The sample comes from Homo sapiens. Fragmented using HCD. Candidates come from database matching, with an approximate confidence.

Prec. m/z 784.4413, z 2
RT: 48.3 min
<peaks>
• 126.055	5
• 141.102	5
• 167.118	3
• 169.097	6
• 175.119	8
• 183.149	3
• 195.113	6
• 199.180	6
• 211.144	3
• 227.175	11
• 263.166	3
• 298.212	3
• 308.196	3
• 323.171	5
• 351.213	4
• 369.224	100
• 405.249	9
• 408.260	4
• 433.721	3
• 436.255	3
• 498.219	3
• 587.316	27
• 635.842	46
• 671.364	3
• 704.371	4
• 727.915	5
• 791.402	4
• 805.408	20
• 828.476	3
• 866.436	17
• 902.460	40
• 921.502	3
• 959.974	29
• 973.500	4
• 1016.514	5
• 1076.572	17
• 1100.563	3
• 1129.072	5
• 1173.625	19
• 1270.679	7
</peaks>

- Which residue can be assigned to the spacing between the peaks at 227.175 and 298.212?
  A difference of 71.037 is observed; it matches alanine (A), residue mass 71.037.

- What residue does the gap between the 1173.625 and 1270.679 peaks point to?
  The peaks are 97.054 apart, matching proline (P) with residue mass 97.053.

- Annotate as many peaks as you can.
  175.119 y1 | 369.224 y3 | 866.436 y8 | 433.721 y8²⁺ | 1076.572 y10 | 1173.625 y11 | 587.316 y11²⁺ | 1270.679 y12 | 635.842 y12²⁺ | 671.364 y13²⁺ | 227.175 b2 | 298.212 b3 | 351.213 y3-H2O | 199.180 a2 | 141.102 int. AP-CO | 167.118 int. PP-CO | 169.097 int. AP | 183.149 int. PL-CO | 195.113 int. PP | 211.144 int. PL | 308.196 int. PPL | 405.249 int. PPPL | 498.219 int. PSTPD

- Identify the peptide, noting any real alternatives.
  LLAPPPLPSTPDPPR, probability 0.90

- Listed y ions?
  y1, y3, y8, y10, y11, y12 and y13.

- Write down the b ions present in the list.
  b2 and b3.

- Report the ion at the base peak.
  m/z 369.224 = y3; the last 3 residues (PPR), charge 1+.